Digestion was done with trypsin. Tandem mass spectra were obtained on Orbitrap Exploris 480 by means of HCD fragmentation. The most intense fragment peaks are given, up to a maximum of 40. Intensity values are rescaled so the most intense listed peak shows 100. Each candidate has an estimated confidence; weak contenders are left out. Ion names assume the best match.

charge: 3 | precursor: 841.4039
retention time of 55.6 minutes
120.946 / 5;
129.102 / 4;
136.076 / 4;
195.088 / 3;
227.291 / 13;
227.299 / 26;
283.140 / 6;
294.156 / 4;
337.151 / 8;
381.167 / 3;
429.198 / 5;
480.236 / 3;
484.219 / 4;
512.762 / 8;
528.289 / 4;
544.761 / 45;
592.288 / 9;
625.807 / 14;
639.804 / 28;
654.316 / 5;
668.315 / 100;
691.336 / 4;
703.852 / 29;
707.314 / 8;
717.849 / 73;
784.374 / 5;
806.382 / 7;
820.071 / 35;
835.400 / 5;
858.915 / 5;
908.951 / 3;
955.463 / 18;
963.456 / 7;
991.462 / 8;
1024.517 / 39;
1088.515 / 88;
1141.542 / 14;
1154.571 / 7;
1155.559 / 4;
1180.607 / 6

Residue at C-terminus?
R, that is, arginine.

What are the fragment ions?
592.29 = y6, 707.31 = y7, 806.38 = y8, 991.46 = y10, 1088.52 = y11, 544.76 = y11++, 691.34 = y14++, 784.37 = y15++, 963.46 = y18++, 337.15 = b3, 484.22 = b4, 955.46 = b8, 1141.54 = b9, 639.80 = b10++, 668.32 = b11++, 717.85 = b12++, 858.92 = b15++, 528.29 = y6-CH4SO, 1024.52 = y11-CH4SO, 512.76 = y11-CH4SO++, 1180.61 = y13-CH4SO, 820.07 = prec-CH4SO+++, 835.40 = prec-H2O+++, 195.09 = internal HG, 283.14 = internal PGQ, 294.16 = internal HGV, 381.17 = internal WHG, 480.24 = internal WHGV

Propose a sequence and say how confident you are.
[Gln->pyro-Glu]-QPQFISRDWHGVPGQVDAAM[Oxidation]AGR (confident, 99%)

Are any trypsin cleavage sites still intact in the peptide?
1, C-terminal to R7.

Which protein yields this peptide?
Vitronectin (VTN, P04004), residues 331 to 353.